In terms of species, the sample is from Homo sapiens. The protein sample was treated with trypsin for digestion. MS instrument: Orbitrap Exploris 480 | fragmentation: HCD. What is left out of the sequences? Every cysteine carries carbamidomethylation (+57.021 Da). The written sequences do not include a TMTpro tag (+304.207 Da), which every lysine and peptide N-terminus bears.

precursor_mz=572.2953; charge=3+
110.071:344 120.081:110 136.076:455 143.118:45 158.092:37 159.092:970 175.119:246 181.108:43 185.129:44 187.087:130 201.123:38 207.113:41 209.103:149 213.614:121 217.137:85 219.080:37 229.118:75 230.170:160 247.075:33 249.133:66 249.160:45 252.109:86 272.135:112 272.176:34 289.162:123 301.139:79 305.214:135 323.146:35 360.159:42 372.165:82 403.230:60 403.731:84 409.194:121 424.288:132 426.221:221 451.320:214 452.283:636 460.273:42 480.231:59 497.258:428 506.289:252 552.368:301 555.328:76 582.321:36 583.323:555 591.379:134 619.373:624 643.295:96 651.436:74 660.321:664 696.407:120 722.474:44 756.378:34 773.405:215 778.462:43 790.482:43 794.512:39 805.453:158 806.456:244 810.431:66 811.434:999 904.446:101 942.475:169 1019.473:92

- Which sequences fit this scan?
  FMLDMLYAHNR [high]

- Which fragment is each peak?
  175.119 -> y1 +R | 289.162 -> y2 +N | 426.221 -> y3 +H | 213.614 -> y3^2 | 497.258 -> y4 +A | 249.133 -> y4^2 | 660.321 -> y5 +Y | 773.405 -> y6 +L | 904.446 -> y7 +M | 1019.473 -> y8 +D | 452.283 -> b1 +F | 583.323 -> b2 +M | 696.407 -> b3 +L | 811.434 -> b4 +D | 942.475 -> b5 +M | 158.092 -> y1-NH3 | 272.135 -> y2-NH3 | 409.194 -> y3-NH3 | 480.231 -> y4-NH3 | 643.295 -> y5-NH3 | 756.378 -> y6-NH3 | 424.288 -> a1 | 555.328 -> a2 | 181.108 -> AH-CO internal | 201.123 -> LD-CO internal | 209.103 -> AH internal | 219.080 -> DM-CO internal | 229.118 -> LD internal | 247.075 -> DM internal | 252.109 -> HN internal | 323.146 -> AHN internal | 360.159 -> MLD internal | 372.165 -> YAH internal | 110.071 -> Imm-H | 120.081 -> Imm-F | 136.076 -> Imm-Y | 305.214 -> cleaved tag
Probable co-eluting peptide: SNIWLAAVTK [z=3] - 451.320 -> y1 | 506.289 -> b2 | 552.368 -> y2 | 619.373 -> b3 | 651.436 -> y3 | 722.474 -> y4 | 805.453 -> b4